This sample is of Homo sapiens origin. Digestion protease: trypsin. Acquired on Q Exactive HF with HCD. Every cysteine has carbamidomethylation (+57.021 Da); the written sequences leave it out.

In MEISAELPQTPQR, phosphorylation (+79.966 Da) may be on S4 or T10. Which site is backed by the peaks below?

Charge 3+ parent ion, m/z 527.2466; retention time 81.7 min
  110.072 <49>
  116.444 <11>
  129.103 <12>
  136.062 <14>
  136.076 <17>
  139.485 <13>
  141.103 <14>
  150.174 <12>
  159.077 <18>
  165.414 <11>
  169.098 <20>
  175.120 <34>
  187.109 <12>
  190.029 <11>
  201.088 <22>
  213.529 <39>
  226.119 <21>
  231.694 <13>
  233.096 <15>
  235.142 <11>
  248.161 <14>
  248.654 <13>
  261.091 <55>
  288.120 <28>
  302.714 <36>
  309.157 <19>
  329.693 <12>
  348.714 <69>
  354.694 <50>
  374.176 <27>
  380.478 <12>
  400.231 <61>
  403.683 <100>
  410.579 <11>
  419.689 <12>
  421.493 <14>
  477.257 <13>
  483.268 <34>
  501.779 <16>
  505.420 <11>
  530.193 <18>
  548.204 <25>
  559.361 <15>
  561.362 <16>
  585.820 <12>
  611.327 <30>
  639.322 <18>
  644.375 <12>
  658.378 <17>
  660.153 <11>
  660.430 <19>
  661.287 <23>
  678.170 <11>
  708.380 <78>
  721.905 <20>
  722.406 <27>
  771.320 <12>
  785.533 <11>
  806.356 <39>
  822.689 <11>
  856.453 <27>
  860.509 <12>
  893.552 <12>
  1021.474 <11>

Agreement with y6 2+ at 403.683, b6 at 661.287 and y6 at 806.356 is found for T10 but not for S4. The site of modification is T10; the peptide is MEISAELPQT(+79.97)PQR.

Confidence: 99%
Peak annotations: 175.120 [y1] | 233.096 [a2] | 261.091 [b2] | 288.120 [internal SAE] | 354.694 [y6-H3PO4 2+] | 374.176 [b3] | 400.231 [y3] | 403.683 [y6 2+] | 483.268 [y4-H3PO4] | 611.327 [y5-H3PO4] | 661.287 [b6] | 708.380 [y6-H3PO4] | 806.356 [y6]